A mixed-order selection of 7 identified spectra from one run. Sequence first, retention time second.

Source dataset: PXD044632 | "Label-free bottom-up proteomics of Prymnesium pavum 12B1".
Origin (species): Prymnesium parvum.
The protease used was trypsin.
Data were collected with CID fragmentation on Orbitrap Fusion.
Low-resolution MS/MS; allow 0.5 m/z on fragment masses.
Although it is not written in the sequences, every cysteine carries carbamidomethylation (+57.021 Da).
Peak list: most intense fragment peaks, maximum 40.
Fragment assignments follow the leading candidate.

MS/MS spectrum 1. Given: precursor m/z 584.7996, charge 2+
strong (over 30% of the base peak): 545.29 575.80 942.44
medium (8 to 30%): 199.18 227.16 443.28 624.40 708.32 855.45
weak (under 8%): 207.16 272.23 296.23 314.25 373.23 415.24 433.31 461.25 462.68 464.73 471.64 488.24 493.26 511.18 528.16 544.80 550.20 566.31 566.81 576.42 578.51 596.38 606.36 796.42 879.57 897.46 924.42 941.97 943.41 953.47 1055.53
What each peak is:
* 272.23 = y2
* 373.23 = y3
* 488.24 = y4
* 545.29 = y5
* 708.32 = y6
* 855.45 = y7
* 942.44 = y8
* 471.64 = y8++
* 1055.53 = y9
* 227.16 = b2
* 314.25 = b3
* 461.25 = b4
* 624.40 = b5
* 796.42 = b7
* 897.46 = b8
* 924.42 = y8-H2O
* 296.23 = b3-H2O
* 443.28 = b4-H2O
* 606.36 = b5-H2O
* 879.57 = b8-H2O
* 199.18 = a2
* 433.31 = a4
* 596.38 = a5
* 575.80 = precursor-H2O++
* 943.41 = y8 M+1
Best match: ILSFYGDTPR
Estimated probability: 0.99
Close rivals: none
Eluted at 75.1 min

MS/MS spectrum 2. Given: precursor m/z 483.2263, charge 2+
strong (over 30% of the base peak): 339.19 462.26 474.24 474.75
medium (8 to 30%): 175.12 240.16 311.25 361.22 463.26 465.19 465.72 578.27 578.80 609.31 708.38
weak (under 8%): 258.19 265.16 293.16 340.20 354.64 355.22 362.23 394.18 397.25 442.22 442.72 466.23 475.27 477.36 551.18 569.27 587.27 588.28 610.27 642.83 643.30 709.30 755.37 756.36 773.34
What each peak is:
* 175.12 = y1
* 361.22 = y2
* 462.26 = y3
* 609.31 = y4
* 708.38 = y5
* 258.19 = b2
* 240.16 = b2-H2O
* 339.19 = b3-H2O
* 587.27 = b5-H2O
* 773.34 = b6-H2O
* 474.24 = precursor-H2O++
* 362.23 = y2 M+1
* 463.26 = y3 M+1
* 610.27 = y4 M+1
* 709.30 = y5 M+1
Best match: EQVM(ox)TWR
Estimated probability: 0.99
Close rivals: none
Eluted at 34.0 min

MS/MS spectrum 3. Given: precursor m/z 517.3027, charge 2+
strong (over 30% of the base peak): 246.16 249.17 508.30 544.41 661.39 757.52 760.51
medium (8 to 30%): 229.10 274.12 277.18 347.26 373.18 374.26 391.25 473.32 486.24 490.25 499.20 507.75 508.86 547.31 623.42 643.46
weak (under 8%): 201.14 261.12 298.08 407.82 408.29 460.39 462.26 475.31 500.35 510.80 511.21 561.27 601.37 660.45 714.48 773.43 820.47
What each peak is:
* 261.12 = y2
* 473.32 = y4
* 544.41 = y5
* 643.46 = y6
* 757.52 = y7
* 277.18 = b2
* 391.25 = b3
* 490.25 = b4
* 561.27 = b5
* 660.45 = b6
* 773.43 = b7
* 373.18 = b3-H2O
* 249.17 = a2
* 462.26 = a4
* 508.30 = precursor-H2O++
Best match: YINVAVLNK
Estimated probability: 0.99
Close rivals: none
Eluted at 66.3 min

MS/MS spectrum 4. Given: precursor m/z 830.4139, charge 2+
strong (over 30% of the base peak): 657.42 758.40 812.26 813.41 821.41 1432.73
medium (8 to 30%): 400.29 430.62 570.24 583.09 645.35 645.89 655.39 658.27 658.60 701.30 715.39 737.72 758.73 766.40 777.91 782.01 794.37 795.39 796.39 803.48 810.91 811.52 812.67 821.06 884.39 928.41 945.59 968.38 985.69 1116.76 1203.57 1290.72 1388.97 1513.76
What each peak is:
* 400.29 = y4
* 657.42 = y7
* 758.40 = y8
* 928.41 = y10
* 1116.76 = y12
* 1203.57 = y13
* 1290.72 = y14
* 645.89 = y14++
* 1432.73 = y16
* 766.40 = y17++
* 645.35 = b7
* 811.52 = y9-H2O
* 1513.76 = y17-H2O
* 715.39 = b8-NH3
* 884.39 = b10-H2O
* 803.48 = a9
* 821.41 = precursor-H2O++
* 658.27 = y7 M+1
Best match: QVAASSTSVATGAEGAPR
Estimated probability: 0.99
Close rivals: none
Eluted at 39.3 min

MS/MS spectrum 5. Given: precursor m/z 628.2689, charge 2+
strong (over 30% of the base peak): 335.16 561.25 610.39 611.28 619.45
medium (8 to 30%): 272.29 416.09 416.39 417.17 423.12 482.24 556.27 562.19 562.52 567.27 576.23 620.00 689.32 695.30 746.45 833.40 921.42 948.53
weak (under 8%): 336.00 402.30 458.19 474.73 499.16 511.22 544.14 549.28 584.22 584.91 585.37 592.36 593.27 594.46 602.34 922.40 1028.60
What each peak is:
* 335.16 = y2
* 561.25 = y4
* 689.32 = y5
* 746.45 = y6
* 833.40 = y7
* 948.53 = y8
* 474.73 = y8++
* 556.27 = y9++
* 584.91 = y10++
* 423.12 = b4
* 567.27 = b6
* 695.30 = b7
* 921.42 = b9
* 544.14 = y4-NH3
* 549.28 = b6-H2O
* 482.24 = a5
* 619.45 = precursor-H2O++
* 562.19 = y4 M+1
* 922.40 = b9 M+1
Best match: SGYDSGKPECR
Estimated probability: 0.99
Close rivals: none
Eluted at 11.4 min

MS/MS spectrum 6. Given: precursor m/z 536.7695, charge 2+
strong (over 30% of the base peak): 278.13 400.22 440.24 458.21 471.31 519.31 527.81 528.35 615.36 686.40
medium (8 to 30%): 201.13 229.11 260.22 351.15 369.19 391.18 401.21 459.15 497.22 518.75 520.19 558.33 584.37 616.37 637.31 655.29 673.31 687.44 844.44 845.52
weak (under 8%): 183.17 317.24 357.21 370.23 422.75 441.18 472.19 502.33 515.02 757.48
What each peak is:
* 400.22 = y3
* 471.31 = y4
* 558.33 = y5
* 615.36 = y6
* 686.40 = y7
* 757.48 = y8
* 844.44 = y9
* 422.75 = y9++
* 229.11 = b2
* 458.21 = b5
* 673.31 = b8
* 369.19 = b4-H2O
* 440.24 = b5-H2O
* 497.22 = b6-H2O
* 584.37 = b7-H2O
* 655.29 = b8-H2O
* 201.13 = a2
* 527.81 = precursor-H2O++
* 370.23 = b4-H2O M+1
* 401.21 = y3 M+1
* 441.18 = b5-H2O M+1
* 459.15 = b5 M+1
* 616.37 = y6 M+1
* 687.44 = y7 M+1
* 845.52 = y9 M+1
Best match: EVSAAGSAPQR
Estimated probability: 0.99
Close rivals: none
Eluted at 15.4 min

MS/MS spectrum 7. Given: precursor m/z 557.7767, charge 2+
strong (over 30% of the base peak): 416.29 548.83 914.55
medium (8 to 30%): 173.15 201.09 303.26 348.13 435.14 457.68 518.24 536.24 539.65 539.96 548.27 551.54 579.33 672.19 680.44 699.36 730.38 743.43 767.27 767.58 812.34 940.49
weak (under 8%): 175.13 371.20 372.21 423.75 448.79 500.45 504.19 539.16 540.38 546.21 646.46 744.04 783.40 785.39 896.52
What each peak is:
* 175.13 = y1
* 303.26 = y2
* 416.29 = y3
* 579.33 = y4
* 680.44 = y5
* 767.27 = y6
* 914.55 = y7
* 457.68 = y7++
* 201.09 = b2
* 348.13 = b3
* 435.14 = b4
* 536.24 = b5
* 699.36 = b6
* 812.34 = b7
* 940.49 = b8
* 896.52 = y7-H2O
* 448.79 = y7-H2O++
* 518.24 = b5-H2O
* 173.15 = a2
* 548.83 = precursor-H2O++
Best match: AEFSTYIQR
Estimated probability: 0.99
Close rivals: none
Eluted at 62.2 min